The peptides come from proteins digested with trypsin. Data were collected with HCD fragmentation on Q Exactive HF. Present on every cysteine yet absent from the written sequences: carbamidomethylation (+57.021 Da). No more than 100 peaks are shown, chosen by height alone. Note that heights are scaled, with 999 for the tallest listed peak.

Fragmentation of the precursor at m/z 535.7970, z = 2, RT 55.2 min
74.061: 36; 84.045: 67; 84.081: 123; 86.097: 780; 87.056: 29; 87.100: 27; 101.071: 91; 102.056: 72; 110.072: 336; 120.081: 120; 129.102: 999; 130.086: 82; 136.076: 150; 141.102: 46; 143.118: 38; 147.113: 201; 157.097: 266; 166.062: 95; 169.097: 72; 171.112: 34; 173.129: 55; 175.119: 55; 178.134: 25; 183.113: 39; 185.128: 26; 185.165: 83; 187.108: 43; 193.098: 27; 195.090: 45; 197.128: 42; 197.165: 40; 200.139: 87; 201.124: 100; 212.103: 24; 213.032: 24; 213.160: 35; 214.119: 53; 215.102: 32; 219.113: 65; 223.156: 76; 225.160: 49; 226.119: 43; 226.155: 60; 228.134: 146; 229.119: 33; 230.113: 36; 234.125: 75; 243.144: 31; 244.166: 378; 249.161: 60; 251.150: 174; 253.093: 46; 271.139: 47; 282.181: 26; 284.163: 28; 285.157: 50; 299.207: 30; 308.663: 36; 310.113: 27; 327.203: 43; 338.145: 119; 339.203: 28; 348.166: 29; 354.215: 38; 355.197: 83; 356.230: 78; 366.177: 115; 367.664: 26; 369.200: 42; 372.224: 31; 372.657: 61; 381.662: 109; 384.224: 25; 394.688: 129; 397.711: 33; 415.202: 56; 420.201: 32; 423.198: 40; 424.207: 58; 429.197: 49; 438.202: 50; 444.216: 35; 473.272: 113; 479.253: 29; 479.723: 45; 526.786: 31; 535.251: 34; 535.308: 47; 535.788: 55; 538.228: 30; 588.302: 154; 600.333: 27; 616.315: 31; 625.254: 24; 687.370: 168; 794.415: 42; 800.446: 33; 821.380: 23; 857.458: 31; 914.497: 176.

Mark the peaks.
147.113 → y1 +K
244.166 → y2 +P
372.224 → y3 +Q
473.272 → y4 +T
588.302 → y5 +D
687.370 → y6 +V
800.446 → y7 +L
914.497 → y9 +GG
157.097 → b2 +GV
214.119 → b3 +G
271.139 → b4 +G
384.224 → b5 +L
130.086 → y1-NH3
226.155 → y2-H2O
354.215 → y3-H2O
355.197 → y3-NH3
129.102 → a2
243.144 → a4
356.230 → a5
526.786 → precursor-H2O^2
143.118 → int GL-CO
171.112 → int GL
185.165 → int LV-CO
187.108 → int VD-CO
212.103 → int TQ-H2O
213.160 → int LV
215.102 → int VD
226.119 → int QP
228.134 → int GGL
230.113 → int TQ
327.203 → int VGGL
74.061 → T immonium
84.045 → Q-NH3 immonium
84.081 → K-NH3 immonium
86.097 → L/I immonium
101.071 → Q immonium
87.100 → L/I immonium 13C

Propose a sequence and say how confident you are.
GVGGLVDTQPK (0.99)

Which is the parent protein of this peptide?
Splicing factor 3B subunit 1 domain-containing protein (sftb-1, G5EEQ8, Caenorhabditis elegans), residues 468 to 478.

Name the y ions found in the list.
y1, y2, y3, y4, y5, y6, y7 and y9.

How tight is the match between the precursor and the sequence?
We calculate m/z 535.7957, so the error is +2.5 ppm.

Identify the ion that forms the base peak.
The peak at m/z 129.102 comes from a2, that is, the first 2 residues (GV), charge 1+, minus CO.